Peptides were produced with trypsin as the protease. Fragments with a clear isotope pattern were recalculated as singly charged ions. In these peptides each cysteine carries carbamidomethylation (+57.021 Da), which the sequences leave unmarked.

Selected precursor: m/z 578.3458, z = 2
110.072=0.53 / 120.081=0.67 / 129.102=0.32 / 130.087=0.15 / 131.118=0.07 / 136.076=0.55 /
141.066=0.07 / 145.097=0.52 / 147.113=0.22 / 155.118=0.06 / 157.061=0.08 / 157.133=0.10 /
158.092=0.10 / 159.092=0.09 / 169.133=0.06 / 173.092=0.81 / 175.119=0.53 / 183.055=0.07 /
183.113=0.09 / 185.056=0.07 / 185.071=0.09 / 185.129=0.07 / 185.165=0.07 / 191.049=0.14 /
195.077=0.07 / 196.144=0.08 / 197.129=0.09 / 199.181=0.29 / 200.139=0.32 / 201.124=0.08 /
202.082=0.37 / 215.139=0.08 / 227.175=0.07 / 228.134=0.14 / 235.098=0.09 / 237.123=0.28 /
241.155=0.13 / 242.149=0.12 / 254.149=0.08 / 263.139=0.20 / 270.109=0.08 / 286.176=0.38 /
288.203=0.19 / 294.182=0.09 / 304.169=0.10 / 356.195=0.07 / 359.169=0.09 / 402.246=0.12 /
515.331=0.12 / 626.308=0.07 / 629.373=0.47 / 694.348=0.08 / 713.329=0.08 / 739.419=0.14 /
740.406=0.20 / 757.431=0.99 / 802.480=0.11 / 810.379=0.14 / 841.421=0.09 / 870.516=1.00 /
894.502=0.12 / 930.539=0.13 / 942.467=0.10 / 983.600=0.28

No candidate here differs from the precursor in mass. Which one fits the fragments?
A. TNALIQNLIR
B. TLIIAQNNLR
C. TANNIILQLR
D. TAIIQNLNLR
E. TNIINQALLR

D.

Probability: 0.99
Interpreted peaks: {"y1": 175.119, "y2": 288.203, "y3": 402.246, "y4": 515.331, "y5": 629.373, "y6": 757.431, "y7": 870.516, "y8": 983.600, "b2": 173.092, "b3": 286.176, "y1-NH3": 158.092, "y6-NH3": 740.406, "a2": 145.097, "int AI-CO": 157.133, "int AI": 185.129, "int II-CO": 199.181, "int NL-CO": 200.139, "int II": 227.175, "int NL": 228.134, "int IQ": 242.149, "int IQN": 356.195}